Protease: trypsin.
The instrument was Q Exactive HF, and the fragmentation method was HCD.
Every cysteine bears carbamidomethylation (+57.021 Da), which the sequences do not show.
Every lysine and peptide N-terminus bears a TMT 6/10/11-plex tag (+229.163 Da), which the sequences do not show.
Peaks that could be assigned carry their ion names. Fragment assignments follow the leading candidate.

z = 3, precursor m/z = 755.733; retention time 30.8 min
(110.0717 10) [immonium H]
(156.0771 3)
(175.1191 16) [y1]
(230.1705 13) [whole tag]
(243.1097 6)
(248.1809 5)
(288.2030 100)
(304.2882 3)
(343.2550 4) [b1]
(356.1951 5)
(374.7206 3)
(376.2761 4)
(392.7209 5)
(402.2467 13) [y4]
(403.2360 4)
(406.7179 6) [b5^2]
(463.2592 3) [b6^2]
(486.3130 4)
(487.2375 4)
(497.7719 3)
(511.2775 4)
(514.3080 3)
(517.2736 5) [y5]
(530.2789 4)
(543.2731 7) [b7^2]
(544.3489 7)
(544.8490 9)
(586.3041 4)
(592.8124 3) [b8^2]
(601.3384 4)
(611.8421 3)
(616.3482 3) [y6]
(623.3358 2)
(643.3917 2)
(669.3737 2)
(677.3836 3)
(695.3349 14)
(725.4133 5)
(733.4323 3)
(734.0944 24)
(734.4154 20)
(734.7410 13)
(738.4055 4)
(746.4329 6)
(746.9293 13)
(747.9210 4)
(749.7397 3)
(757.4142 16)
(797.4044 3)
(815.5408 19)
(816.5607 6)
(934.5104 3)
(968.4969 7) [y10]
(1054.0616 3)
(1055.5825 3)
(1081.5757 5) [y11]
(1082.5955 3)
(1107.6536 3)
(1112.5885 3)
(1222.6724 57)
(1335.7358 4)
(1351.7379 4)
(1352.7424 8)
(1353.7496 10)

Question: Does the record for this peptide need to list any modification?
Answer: Yes, it is modified: oxidation on M3 and deamidation on N15.

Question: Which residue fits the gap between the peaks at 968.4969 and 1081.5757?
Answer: A residue mass of 113.0841, that of leucine or isoleucine (L/I), matches the observed gap of 113.0788.

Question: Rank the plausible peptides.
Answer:
1. INM[+15.9949]AHLCVIGSHAVN[+0.9840]GVAR | 0.95

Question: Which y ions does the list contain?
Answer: y1, y4, y5, y6, y10 and y11.